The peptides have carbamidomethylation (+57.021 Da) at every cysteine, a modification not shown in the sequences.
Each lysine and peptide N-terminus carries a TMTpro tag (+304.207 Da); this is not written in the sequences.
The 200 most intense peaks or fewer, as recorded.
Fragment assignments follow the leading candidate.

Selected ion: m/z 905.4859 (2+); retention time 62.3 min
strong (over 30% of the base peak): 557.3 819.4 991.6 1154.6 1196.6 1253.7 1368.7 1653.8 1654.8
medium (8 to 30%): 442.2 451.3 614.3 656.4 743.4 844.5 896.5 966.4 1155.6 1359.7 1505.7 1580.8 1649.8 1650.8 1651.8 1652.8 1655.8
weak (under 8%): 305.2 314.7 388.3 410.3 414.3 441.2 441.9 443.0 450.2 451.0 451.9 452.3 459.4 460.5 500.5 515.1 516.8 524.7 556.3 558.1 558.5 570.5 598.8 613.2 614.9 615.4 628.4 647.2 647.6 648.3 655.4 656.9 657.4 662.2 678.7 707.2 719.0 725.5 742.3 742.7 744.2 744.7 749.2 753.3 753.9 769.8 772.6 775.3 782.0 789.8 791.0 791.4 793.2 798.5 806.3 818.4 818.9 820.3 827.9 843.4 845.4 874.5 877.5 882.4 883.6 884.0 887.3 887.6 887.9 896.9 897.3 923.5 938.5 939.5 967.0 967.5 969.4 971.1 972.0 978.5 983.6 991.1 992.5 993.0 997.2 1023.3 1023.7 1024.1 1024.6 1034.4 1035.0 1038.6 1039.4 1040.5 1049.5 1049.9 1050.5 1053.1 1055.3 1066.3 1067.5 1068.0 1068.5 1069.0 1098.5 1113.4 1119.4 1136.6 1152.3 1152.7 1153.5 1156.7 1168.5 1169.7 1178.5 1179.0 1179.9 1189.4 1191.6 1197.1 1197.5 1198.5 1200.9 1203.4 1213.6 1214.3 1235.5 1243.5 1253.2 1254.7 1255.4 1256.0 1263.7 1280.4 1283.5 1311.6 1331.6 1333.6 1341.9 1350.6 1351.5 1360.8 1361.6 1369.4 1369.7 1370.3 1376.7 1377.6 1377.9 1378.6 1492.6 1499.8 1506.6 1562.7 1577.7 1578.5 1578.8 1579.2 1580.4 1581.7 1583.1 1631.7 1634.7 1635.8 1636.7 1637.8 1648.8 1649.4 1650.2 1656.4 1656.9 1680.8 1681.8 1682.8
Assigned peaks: 451.3 y1, 614.3 y2, 743.4 y3, 844.5 y4, 991.6 y5, 1154.6 y6, 1253.7 y7, 1368.7 y8, 442.2 b1, 557.3 b2, 656.4 b3, 819.4 b4, 966.4 b5, 1067.5 b6, 1196.6 b7, 1359.7 b8, 1350.6 y8-18, 1049.5 b6-18, 1178.5 b7-18, 414.3 a1, 628.4 a3, 791.4 a4, 938.5 a5, 1331.6 a8, 896.5 parent-18^2, 820.3 b4 isotope, 845.4 y4 isotope, 992.5 y5 isotope, 1155.6 y6 isotope, 1254.7 y7 isotope, 1351.5 y8-18 isotope, 1360.8 b8 isotope
Hits: {"HDVYFTEYK": "99%"}
Calculated monoisotopic mass: 1808.9594 Da; Share of listed intensity explained: 54%; Backbone bonds with an ion: 8 of 8; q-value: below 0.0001; Taxon: Streptomyces formicae

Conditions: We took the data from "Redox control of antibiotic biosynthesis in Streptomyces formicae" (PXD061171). Biological source: Streptomyces formicae. Conditions of this sample: material: whole-cell biomass; medium: SFM agar; time: 5 days growth. The protein sample was treated with trypsin for digestion. Instrument: Orbitrap Eclipse (fragmentation by CID). Fragment tolerance: 0.5 m/z.